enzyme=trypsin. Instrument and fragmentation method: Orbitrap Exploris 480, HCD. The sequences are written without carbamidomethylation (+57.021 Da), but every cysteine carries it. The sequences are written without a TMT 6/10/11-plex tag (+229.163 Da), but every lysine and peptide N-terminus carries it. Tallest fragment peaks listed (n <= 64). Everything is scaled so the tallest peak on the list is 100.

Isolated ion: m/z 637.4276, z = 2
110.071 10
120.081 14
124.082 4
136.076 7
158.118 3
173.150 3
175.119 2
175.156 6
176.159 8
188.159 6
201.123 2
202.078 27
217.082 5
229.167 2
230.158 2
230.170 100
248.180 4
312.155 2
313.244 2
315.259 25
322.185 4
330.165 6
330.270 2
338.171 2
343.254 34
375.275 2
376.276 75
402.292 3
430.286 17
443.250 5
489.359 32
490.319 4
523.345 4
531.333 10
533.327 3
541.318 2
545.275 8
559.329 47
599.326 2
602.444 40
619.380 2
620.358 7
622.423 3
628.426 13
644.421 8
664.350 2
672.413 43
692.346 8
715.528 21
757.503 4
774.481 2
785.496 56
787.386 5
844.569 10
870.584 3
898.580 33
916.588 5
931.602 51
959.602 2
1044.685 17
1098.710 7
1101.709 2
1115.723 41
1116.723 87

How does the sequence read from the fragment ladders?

A precursor at m/z 637.4276 with charge 2+ means a neutral mass of 1272.841 Da.

Take water plus a proton (19.018) as the start and read the y series from the C-terminus:
y1 376.276: +357.258 = K(+229.16)
y2 489.359: +113.083 = L/I
y3 602.444: +113.085 = L/I
y4 715.528: +113.084 = L/I
y5 844.569: +129.041 = E
y6 931.602: +87.033 = S
Interval from the last y ion to the full peptide (MH+): 342.25 = L/I with the terminal +229.16

The b ladder begins at 1.007 (a proton) and is read from the N-terminus:
b1 343.254: +342.247 = L/I with the terminal +229.16
b2 430.286: +87.032 = S
b3 559.329: +129.043 = E
b4 672.413: +113.084 = L/I
b5 785.496: +113.083 = L/I
b6 898.580: +113.084 = L/I
Gap from the last b ion to MH+ - H2O: 357.26 = K(+229.16)

The peptide in the match is LSEILIK, at 1272.842 Da by calculation. The steps do not tell L from I, so the letters chosen there are not shown by the ladders.

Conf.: confident
Identified fragments: cleaved tag (230.17); y1 (376.28); b5 (785.50); y6 (931.60); b3 (559.33); b4 (672.41); y3 (602.44); b1 (343.25); b6 (898.58); y2 (489.36); a1 (315.26); y4 (715.53); b2 (430.29); p-H2O^2+ (628.43); a3 (531.33); y5 (844.57); a4 (644.42); internal-SEI (330.17); internal-SEIL (443.25); internal-SE (217.08); a5 (757.50); a6 (870.58); a2 (402.29); b3-H2O (541.32); internal-SEI-H2O (312.16)